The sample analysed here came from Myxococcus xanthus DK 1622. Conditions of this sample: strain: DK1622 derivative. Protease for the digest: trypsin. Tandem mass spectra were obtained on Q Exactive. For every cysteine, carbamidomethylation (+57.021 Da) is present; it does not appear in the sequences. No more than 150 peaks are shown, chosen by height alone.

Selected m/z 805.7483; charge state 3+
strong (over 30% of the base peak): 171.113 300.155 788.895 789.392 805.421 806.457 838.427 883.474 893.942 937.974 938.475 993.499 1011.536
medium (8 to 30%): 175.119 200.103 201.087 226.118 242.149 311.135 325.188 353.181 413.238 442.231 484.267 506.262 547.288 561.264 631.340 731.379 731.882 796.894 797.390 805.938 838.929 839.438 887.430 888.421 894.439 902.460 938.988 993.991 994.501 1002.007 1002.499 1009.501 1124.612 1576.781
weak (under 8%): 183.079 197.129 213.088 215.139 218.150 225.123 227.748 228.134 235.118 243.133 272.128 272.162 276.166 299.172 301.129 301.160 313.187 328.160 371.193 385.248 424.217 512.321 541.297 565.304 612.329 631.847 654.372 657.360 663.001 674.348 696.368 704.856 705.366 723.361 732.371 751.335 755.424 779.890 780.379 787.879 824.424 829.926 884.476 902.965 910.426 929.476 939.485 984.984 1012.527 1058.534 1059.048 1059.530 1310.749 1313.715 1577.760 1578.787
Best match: VAELQAQVDAEHLQGATGIAHTR (0.99)
Modifications: none; Precursor error: -3.0 ppm; Backbone bonds with an ion: 19 of 22; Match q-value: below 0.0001; Measured neutral mass: 2414.223 Da; Order not shown by the fragments: V1-A2, A10-E11, G15-A16
Annotation:
mz,ion
171.113,b2
300.155,b3
788.895,y15 2+
938.475,y18 2+ iso1
789.392,y15 2+ iso1
937.974,y18 2+
1011.536,y10
993.499,b20-NH3 2+
883.474,y9
838.427,y16 2+
893.942,y17-NH3 2+
731.379,y14 2+
175.119,y1
838.929,y16 2+ iso1
200.103,internal QA
201.087,internal AE
242.149,internal LQ
413.238,b4
731.882,y14 2+ iso1
484.267,y4
1576.781,y15
631.340,y12 2+
894.439,y17-NH3 2+ iso1
839.438,y16 2+ iso2
902.460,y17 2+
1002.007,b20 2+
506.262,y10 2+
353.181,internal ELQ-H2O
1124.612,y11
442.231,internal AELQ
313.187,internal LQA
301.160,b3 iso1
654.372,y6
215.139,internal EL-CO
299.172,y5 2+
755.424,y7
929.476,y18-NH3 2+
225.123,internal EL-H2O
612.329,b6
884.476,y9 iso1
902.965,y17 2+ iso1
328.160,internal QAQ
541.297,b5
779.890,y15-H2O 2+
276.166,y2
631.847,y12 2+ iso1
272.162,a3
1058.534,y20 2+
371.193,internal ELQ
723.361,b7-NH3
780.379,y15-NH3 2+
829.926,y16-NH3 2+
243.133,internal EL
228.134,internal QV